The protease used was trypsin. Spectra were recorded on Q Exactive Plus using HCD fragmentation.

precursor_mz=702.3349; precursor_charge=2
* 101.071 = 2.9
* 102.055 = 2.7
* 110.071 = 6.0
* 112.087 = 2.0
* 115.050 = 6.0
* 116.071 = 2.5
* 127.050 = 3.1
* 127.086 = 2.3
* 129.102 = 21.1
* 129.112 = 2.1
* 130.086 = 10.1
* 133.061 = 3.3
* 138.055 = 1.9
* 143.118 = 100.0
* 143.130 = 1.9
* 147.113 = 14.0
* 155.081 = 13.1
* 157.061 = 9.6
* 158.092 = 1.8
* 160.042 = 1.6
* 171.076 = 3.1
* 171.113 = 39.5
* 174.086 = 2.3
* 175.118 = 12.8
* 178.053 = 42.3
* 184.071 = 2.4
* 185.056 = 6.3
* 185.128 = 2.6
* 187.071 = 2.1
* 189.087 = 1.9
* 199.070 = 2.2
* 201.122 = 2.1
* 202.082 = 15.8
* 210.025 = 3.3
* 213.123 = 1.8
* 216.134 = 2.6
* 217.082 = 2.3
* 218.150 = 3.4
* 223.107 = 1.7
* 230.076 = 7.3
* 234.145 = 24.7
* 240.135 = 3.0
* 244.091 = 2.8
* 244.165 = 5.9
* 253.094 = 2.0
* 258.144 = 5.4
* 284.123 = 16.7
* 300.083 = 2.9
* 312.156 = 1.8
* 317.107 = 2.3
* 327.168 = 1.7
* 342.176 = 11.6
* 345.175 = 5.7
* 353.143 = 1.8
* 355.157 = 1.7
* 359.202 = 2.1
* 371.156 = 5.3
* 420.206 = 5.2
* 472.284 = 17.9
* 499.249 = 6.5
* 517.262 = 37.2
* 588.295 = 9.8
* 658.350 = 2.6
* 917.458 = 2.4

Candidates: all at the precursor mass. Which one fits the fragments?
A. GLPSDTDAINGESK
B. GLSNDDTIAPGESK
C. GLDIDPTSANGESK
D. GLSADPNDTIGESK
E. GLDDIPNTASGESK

Which one? B, GLSNDDTIAPGESK.

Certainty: 0.99
Fragment assignments: y1 at 147.113, y2 at 234.145, y4 at 420.206, y5 at 517.262, y6 at 588.295, y9 at 917.458, b2 at 171.113, b3 at 258.144, y1-18 at 129.102, y1-17 at 130.086, y2-18 at 216.134, y3-18 at 345.175, y5-18 at 499.249, b3-18 at 240.135, b4-17 at 355.157, a2 at 143.118, internal PG-28 at 127.086, internal PG at 155.081, internal SN-28 at 174.086, internal SN-18 at 184.071, internal IA at 185.128, internal GE at 187.071, internal DT-28 at 189.087, internal DT-18 at 199.070, internal LS at 201.122, internal SN at 202.082, internal DT at 217.082, internal ND at 230.076, internal PGE at 284.123, internal SND at 317.107, internal PGES at 371.156, imm(E) at 102.055